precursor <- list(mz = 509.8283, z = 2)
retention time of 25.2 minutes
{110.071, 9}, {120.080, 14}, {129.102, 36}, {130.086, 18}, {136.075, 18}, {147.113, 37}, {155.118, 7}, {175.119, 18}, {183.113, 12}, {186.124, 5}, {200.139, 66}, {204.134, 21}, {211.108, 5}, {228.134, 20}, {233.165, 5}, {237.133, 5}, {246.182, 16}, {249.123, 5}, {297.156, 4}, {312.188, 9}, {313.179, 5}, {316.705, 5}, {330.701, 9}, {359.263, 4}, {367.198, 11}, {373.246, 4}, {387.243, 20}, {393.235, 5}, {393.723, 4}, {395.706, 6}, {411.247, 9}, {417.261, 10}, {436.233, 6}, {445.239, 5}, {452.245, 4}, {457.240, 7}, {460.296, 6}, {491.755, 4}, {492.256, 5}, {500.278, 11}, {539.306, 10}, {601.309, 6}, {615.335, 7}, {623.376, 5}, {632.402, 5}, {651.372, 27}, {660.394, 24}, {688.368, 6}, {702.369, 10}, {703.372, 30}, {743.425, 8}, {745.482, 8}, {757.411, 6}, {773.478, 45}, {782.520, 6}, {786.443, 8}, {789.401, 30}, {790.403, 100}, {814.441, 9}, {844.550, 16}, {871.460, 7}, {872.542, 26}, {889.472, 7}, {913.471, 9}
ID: VHRPAVLVK
Confidence: almost certain, 99%
Modified residues: none | Molecular formula: C47H83N15O10 | Calculated mass: 1017.6447 Da | Share of listed intensity explained: 33% | Bond coverage: 6 of 8 | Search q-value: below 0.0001 | Species: Homo sapiens | Precursor neutral mass: 1017.642 Da | Residues whose order the peaks leave open: P4-V6
Peak annotations:
  147.113 y1
  246.182 y2
  359.263 y3
  782.520 y7
  460.296 y8 2+
  237.133 b2
  393.235 b3
  660.394 b6
  330.701 b6 2+
  773.478 b7
  387.243 b7 2+
  872.542 b8
  129.102 y1-H2O
  130.086 y1-NH3
  632.402 a6
  745.482 a7
  844.550 a8
  110.071 imm(H)
Looks chimeric with: NLSYQVHR [z=2] - y1 175.119, b2 228.134, y3 411.247, y4 539.306, y5 702.369, y6 789.401

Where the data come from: Species of origin: Homo sapiens. Sample conditions: material: retinal pigment epithelium, organelle-enriched fraction; clinical group: early AMD (Minnesota Grading System stage 2). Proteins were proteolysed with trypsin. The data come from Orbitrap Fusion Lumos.